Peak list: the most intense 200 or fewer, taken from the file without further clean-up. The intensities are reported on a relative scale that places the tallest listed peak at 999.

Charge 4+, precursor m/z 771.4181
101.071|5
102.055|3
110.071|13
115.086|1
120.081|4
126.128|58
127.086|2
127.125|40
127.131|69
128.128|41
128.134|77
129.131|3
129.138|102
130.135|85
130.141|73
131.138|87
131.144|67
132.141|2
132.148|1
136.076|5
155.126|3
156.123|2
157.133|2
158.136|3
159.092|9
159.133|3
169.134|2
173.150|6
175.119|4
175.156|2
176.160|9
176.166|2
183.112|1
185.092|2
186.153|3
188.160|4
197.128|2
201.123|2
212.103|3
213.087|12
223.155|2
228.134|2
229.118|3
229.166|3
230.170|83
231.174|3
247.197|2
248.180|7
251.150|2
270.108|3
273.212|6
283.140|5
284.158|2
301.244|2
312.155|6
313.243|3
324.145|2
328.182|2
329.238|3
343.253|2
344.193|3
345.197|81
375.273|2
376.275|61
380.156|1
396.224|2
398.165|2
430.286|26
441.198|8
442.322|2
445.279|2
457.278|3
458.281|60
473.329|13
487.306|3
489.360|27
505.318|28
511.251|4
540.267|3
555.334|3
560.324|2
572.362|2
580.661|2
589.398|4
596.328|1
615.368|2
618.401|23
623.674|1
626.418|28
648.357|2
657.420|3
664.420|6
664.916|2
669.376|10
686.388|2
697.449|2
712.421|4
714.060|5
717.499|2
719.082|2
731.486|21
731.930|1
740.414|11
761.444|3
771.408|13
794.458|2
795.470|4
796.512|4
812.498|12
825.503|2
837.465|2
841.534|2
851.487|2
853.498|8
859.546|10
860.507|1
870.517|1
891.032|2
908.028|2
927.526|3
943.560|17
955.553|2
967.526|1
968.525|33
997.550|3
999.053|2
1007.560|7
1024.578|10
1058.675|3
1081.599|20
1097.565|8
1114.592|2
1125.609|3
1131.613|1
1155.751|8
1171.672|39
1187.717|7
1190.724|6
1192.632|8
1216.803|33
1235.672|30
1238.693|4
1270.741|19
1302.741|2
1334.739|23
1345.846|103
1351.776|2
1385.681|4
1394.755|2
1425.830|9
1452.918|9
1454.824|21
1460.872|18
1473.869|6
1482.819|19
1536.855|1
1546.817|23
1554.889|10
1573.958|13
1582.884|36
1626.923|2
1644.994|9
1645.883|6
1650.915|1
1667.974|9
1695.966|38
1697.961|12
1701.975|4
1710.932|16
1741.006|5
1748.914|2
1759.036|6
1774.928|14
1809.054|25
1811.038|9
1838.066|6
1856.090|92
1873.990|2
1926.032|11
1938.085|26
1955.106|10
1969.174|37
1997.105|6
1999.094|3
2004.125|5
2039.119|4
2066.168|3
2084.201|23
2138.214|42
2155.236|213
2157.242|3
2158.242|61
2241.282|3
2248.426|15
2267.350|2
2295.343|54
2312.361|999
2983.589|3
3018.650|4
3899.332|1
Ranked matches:
- [TMT6plex]-SAK[TMT6plex]M[Oxidation]DIDVPDVEVQGPDWHLK[TMT6plex] [fairly confident]
Modified residues: a TMT 6/10/11-plex tag on the N-terminus, a TMT 6/10/11-plex tag on K3, oxidation on M4 and a TMT 6/10/11-plex tag on K21; Formula: C129[13C]12H223N30[15N]3O41S; Monoisotopic mass: 3081.6414 Da; Protein match: Neuroblast differentiation-associated protein AHNAK (AHNAK, Q09666); Location: 856-876; Observed mass: 3081.643 Da; Residues the ladder does not order: S1-D5, I6-D7, P9-D10
Annotation:
376.275,y1
489.360,y2
626.418,y3
812.498,y4
927.526,y5
1024.578,y6
1081.599,y7
1748.914,y13
1007.560,b5
1235.672,b7
1334.739,b8
1546.817,b10
1645.883,b11
1774.928,b12
1873.990,b13
795.470,y4-NH3
1192.632,y8-NH3
596.328,y8-H2O++
943.560,b5-CH4SO
1171.672,b7-CH4SO
1270.741,b8-CH4SO
1482.819,b10-CH4SO
1710.932,b12-CH4SO
717.499,a3
101.071,imm. Q
102.055,imm. E
110.071,imm. H
159.092,imm. W
230.170,cleaved tag
126.128,tag reporter
127.125,tag reporter
127.131,tag reporter
128.128,tag reporter
128.134,tag reporter
129.131,tag reporter
129.138,tag reporter
130.135,tag reporter
130.141,tag reporter
131.138,tag reporter
131.144,tag reporter
132.141,tag reporter 13C
132.148,tag reporter 13C
231.174,cleaved tag 13C

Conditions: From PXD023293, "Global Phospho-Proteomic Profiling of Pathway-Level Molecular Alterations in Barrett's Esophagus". The analysed material came from Homo sapiens. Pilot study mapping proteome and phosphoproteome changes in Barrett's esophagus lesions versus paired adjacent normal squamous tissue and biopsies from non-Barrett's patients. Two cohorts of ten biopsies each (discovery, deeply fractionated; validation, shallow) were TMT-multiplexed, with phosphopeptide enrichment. Sample details: material: esophageal biopsy; multiplexed: Barrett's esophagus, paired adjacent normal and non-Barrett's control biopsies. Digestion: trypsin. What were the spectra measured on? Q Exactive HF-X. The peak lists were processed by MaxQuant, which moves fragments of known charge to their 1+ m/z.